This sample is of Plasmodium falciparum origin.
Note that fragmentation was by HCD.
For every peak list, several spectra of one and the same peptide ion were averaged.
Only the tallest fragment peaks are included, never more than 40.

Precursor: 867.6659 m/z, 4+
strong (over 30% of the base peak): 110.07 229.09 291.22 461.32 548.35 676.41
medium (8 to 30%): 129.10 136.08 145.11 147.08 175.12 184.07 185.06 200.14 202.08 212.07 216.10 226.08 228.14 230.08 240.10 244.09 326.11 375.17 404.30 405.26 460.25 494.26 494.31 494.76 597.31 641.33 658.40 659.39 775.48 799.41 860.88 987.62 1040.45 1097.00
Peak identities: y1 291.22 | y2 404.30 | y3 461.32 | y4 548.35 | y5 676.41 | y6 775.48 | b12++ 860.88 | b16++ 1040.45 | b17++ 1097.00 | y5-H2O 658.40 | y5-NH3 659.39 | cleaved tag 145.11
Ranking:
* [+144.1021]-NM[+15.9949]ENNNNNDNNK[+144.1021]NSSALNEEQVQSGIK[+144.1021] [90%]
Modified residues: an iTRAQ 4-plex tag on the N-terminus, oxidation on M2, an iTRAQ 4-plex tag on K12 and an iTRAQ 4-plex tag on K27; Chemical formula: C129[13C]9H227N44[15N]3O55S; Calculated monoisotopic mass: 3466.6344 Da; Matched intensity: 40%; Residues the ladder does not order: N1-K12, N13-A16, N18-Q21